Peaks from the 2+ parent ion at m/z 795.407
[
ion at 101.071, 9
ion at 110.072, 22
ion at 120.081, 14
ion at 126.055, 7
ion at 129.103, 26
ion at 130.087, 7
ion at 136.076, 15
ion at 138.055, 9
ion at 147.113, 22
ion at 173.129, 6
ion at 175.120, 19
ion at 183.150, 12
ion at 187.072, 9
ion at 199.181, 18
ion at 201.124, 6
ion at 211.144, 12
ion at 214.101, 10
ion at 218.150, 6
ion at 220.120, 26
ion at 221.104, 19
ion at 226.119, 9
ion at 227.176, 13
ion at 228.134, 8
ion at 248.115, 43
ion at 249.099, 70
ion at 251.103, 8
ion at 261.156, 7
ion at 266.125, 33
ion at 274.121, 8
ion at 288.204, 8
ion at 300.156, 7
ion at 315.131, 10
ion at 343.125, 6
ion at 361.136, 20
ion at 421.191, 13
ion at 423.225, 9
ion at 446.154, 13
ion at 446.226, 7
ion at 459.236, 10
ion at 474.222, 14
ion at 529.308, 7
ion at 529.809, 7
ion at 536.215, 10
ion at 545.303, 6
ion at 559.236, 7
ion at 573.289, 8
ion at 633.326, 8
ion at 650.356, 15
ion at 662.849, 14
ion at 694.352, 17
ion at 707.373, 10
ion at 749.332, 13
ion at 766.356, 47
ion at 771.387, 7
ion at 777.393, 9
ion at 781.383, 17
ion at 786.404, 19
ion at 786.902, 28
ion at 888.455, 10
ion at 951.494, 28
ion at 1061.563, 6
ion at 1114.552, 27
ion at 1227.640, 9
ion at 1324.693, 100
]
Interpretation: QHPLYGLSPGTTYR (99%)
Modified residues: none; Calculated mass: 1588.7998 Da; Intensity explained: 51%; Source protein: Leucine-rich repeat neuronal protein 4 (LRRN4, Q8WUT4); Position in protein: 635-648; Precursor neutral mass: 1588.799 Da
Matched peaks: 101.071 a1, 110.072 imm H, 136.076 imm Y, 173.129 int. LS-CO, 175.120 y1, 183.150 int. PL-CO, 201.124 int. LS, 211.144 int. PL, 248.115 b2-H2O, 249.099 b2-NH3, 266.125 b2, 459.236 b4-NH3, 662.849 y12²⁺, 694.352 y6, 781.383 y7, 786.404 parent-H2O²⁺, 786.902 parent-NH3²⁺, 951.494 y9, 1114.552 y10, 1227.640 y11, 1324.693 y12

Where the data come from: Sample organism: Homo sapiens. Conditions of this sample: material: kidney tissue; method: LC-MS/MS, Q Exactive HF. Digestion protease: trypsin. Fragmentation used: HCD.